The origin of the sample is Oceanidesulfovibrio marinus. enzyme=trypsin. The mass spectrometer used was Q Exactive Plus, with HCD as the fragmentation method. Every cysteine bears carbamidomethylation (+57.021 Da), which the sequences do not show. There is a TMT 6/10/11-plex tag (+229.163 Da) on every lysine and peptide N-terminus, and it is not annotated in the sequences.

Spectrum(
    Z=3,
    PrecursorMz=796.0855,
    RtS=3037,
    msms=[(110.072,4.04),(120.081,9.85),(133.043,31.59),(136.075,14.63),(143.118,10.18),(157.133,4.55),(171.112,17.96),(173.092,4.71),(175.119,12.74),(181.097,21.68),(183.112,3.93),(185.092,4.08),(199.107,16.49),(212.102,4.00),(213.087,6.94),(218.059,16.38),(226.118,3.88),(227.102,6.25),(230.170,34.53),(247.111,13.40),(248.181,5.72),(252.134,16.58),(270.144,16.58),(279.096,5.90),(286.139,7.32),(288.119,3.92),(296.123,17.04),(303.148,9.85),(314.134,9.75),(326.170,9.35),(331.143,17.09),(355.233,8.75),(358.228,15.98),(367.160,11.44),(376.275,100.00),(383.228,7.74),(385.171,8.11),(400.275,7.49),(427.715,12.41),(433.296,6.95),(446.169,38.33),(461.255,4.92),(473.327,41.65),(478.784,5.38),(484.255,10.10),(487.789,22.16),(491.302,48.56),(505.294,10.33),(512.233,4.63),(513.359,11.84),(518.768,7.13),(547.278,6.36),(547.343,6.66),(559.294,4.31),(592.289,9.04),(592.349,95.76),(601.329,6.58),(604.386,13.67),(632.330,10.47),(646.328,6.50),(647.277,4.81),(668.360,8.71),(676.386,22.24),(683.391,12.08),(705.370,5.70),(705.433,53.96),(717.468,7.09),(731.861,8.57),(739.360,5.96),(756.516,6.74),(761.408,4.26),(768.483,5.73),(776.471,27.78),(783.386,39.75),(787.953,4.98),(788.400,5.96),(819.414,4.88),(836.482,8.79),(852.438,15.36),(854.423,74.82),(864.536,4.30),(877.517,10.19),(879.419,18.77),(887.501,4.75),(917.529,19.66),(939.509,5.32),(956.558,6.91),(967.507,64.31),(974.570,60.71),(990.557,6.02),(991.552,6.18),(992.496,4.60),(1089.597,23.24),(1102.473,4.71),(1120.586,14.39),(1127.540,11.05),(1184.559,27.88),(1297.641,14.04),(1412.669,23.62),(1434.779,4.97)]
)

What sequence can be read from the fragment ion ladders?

Charge 3+ and m/z 796.0855 put the neutral mass of the precursor at 2385.235 Da.

y ions, from the C-terminus, starting at water plus a proton (19.018):
y1 376.275: +357.257 = K(+229.16)
y2 491.302: +115.027 = D
y3 592.349: +101.047 = T
y4 705.433: +113.084 = L/I
y5 776.471: +71.038 = A
y6 877.517: +101.046 = T
y7 974.570: +97.053 = P
y8 1089.597: +115.027 = D
Subtracting the last y ion from MH+: 1296.64 = a stretch that the mass alone does not identify

b ions: N-terminus first, starting mass one proton (1.007):
b1 358.228: +357.221 = Q with the terminal +229.16
b2 505.294: +147.066 = F
b3 668.360: +163.066 = Y
b4 783.386: +115.026 = D
b5 854.423: +71.037 = A
b6 967.507: +113.084 = L/I
b7 1127.540: +160.033 = C(+57.02)
b8 1184.559: +57.019 = G
b9 1297.641: +113.082 = L/I
b10 1412.669: +115.028 = D

matched_peptide = QFYDAICGIDPTAITDK; calculated_mass = 2385.229 Da. Note that the steps do not separate L from I.

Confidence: confident, 99%
Interpreted peaks:
imm(F)	120.08
imm(C(cam))	133.04
imm(Y)	136.08
internal-GI-CO	143.12
internal-GI	171.11
internal-TA	173.09
internal-PT-H2O	181.10
internal-DP-CO	185.09
internal-PT	199.11
internal-DP	213.09
internal-CG	218.06
intact tag	230.17
internal-PTA-H2O	252.13
internal-PTA	270.14
internal-YD	279.10
internal-GID	286.14
internal-DPT-H2O	296.12
internal-DPT	314.13
internal-IDP	326.17
internal-ICG	331.14
b1+	358.23
y1+	376.28
internal-PTAI	383.23
internal-DPTA	385.17
internal-CGID	446.17
y7-H2O++	478.78
y7++	487.79
y2+	491.30
b2+	505.29
y3+	592.35
b3+	668.36
y4+	705.43
y5+	776.47
b4+	783.39
b5+	854.42
y6+	877.52
a6+	939.51
y7-H2O+	956.56
b6+	967.51
y7+	974.57
y8+	1089.60
b7+	1127.54
b8+	1184.56
b9+	1297.64
b10+	1412.67
Likely interfering peptide: GLFEPFAEPK, 2+, precursor 796.96. Ions: b2+ 400.28, y2+ 473.33, b3+ 547.34, b4+ 676.39, y6+ 917.53, b8+ 1120.59